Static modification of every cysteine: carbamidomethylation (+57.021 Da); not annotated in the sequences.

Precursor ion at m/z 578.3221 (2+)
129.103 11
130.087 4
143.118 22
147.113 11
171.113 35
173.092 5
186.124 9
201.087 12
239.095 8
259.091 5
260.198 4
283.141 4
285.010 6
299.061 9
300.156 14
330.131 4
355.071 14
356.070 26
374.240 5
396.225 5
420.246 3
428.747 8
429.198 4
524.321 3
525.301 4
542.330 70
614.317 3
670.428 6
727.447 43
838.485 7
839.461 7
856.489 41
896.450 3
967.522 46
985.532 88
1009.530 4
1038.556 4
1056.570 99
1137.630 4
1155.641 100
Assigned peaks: [(147.113, "y1 +K"), (260.198, "y2 +L"), (374.240, "y3 +N"), (542.330, "y5 +PA"), (670.428, "y6 +K"), (727.447, "y7 +G"), (856.489, "y8 +E"), (428.747, "y8^2"), (985.532, "y9 +E"), (1056.570, "y10 +A"), (171.113, "b2 +VA"), (300.156, "b3 +E"), (429.198, "b4 +E"), (614.317, "b6 +GK"), (896.450, "b9 +PAN"), (1009.530, "b10 +L"), (129.103, "y1-H2O"), (130.087, "y1-NH3"), (525.301, "y5-NH3"), (838.485, "y8-H2O"), (839.461, "y8-NH3"), (967.522, "y9-H2O"), (1038.556, "y10-H2O"), (143.118, "a2"), (1155.641, "p"), (173.092, "internal AE-CO"), (186.124, "internal GK"), (201.087, "internal AE"), (259.091, "internal EE"), (283.141, "internal PAN"), (330.131, "internal AEE"), (396.225, "internal PANL")]
Possible sequences: {"VAEEGKPANLK": "99%"}
PTMs: none
Chemical formula: C50H86N14O17
Mass error: +0.1 ppm
Bond coverage: 9 of 10
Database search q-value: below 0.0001
Species: Trichoplusia ni
Measured neutral mass: 1154.630 Da
Order taken from the database: P7-A8

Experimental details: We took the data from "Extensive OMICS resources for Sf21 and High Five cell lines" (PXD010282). Species listed for the study: Spodoptera frugiperda and Trichoplusia ni. Experimental condition: strain: High Five; material: cells; extract: tryptic peptides, high pH reversed-phase prefractionated; method: MaxQuant Andromeda peak list, HCD FTMS. Digestion of the proteins employed trypsin. Fragment m/z values are singly charged equivalents where a charge could be assigned, and as recorded otherwise.